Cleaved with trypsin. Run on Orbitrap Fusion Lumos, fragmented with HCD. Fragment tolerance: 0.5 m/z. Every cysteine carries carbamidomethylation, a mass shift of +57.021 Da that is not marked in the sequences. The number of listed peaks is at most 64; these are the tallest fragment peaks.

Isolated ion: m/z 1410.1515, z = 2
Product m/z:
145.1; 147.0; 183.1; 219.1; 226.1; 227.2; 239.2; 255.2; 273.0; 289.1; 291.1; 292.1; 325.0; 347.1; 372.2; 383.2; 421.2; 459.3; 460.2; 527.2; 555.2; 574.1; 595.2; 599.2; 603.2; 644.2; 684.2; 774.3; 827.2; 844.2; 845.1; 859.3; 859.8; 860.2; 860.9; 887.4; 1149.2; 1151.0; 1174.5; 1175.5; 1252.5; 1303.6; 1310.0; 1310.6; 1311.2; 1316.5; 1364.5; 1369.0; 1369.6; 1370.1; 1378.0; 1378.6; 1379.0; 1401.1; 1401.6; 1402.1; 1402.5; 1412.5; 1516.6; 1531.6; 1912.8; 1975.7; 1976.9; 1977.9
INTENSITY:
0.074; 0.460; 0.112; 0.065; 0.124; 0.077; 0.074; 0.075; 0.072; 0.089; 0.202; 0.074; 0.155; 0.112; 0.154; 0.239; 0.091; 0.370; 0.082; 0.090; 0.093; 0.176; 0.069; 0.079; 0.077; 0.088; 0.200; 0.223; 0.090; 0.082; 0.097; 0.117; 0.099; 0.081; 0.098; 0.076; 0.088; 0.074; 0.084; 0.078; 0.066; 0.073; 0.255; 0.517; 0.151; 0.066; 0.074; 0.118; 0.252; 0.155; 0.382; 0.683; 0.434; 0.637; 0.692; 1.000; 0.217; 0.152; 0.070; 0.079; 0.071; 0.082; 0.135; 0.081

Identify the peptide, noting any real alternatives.
EAPKEECPEAM[Oxidation]EVETSVISIDSPQK [99%]

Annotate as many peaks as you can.
p-NH3++	1402.1
p-H2O++	1401.1
y1	147.0
y4	459.3
y23++	1310.0
y7	774.3
b6	684.2
y5	574.1
y3	372.2
b2-H2O	183.1
b5	555.2
b7-NH3	827.2
a5	527.2
y11	1174.5
b7	844.2
y18	1975.7
y4 isotope	460.2
y14	1531.6
y11 isotope	1175.5
y8	887.4
y12	1303.6
b13	1516.6
y22-H2O++	1252.5

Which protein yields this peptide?
TP53-binding protein 1 (Tp53bp1, P70399), residues 698 to 722 (shared; other genes: 1).

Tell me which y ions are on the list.
y1, y3, y4, y5, y7, y8, y11, y12, y14, y18 and y23.

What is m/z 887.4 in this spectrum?
The peak at m/z 887.4 is the ion y8, which here means the last 8 residues (ISIDSPQK), charge 1+.